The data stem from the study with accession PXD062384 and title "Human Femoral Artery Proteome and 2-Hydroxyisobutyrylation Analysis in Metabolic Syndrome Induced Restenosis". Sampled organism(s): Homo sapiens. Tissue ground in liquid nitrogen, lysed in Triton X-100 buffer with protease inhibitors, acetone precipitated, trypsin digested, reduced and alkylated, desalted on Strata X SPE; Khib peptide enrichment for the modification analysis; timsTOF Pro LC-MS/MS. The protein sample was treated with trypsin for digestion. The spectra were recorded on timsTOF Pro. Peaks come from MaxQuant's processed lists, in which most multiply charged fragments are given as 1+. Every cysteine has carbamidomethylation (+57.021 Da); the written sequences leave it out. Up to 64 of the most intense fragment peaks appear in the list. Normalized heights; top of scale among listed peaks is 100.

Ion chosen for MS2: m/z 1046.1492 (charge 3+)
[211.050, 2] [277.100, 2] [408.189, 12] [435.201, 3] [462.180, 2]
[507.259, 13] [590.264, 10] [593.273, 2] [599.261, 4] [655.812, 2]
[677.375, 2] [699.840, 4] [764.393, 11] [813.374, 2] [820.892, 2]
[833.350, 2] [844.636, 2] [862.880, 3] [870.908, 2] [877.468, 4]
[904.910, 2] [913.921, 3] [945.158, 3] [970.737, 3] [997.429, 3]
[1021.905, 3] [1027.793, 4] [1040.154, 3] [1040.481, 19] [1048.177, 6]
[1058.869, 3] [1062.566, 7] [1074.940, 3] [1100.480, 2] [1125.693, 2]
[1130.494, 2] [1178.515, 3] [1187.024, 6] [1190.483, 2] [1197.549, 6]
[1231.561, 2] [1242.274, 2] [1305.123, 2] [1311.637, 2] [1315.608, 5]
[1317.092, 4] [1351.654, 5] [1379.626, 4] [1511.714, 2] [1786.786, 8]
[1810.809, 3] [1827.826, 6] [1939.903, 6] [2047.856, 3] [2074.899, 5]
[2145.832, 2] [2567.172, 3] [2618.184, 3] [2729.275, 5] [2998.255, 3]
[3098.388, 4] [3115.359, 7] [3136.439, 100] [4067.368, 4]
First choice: DYRTGPCFTVISNQM(ox)CQGQLSGIVCTK (almost certain)
Modifications: oxidation on M15
Theoretical neutral mass: 3135.4246 Da
Mass error: +0.4 ppm
Explained intensity: 72%
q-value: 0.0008
Organism: Homo sapiens
Measured neutral mass: 3135.426 Da
Matched peaks: {"y3": 408.19, "b3": 435.20, "int. GPCF": 462.18, "y4": 507.26, "b10-H2O++": 590.26, "b5": 593.27, "b10++": 599.26, "b11++": 655.81, "y6": 677.38, "y7": 764.39, "y14++": 813.37, "y8": 877.47, "y16-H2O++": 904.91, "y16++": 913.92, "b8": 997.43, "p-H2O+++": 1040.15, "p-NH3+++": 1040.48, "y10": 1062.57, "b19++": 1130.49, "b20-NH3++": 1178.52, "b20++": 1187.02, "b10": 1197.55, "b23++": 1315.61, "b12-H2O": 1379.63, "b13": 1511.71, "b15": 1786.79, "y17": 1939.90, "b17": 2074.90, "b24": 2729.28, "p": 3136.44}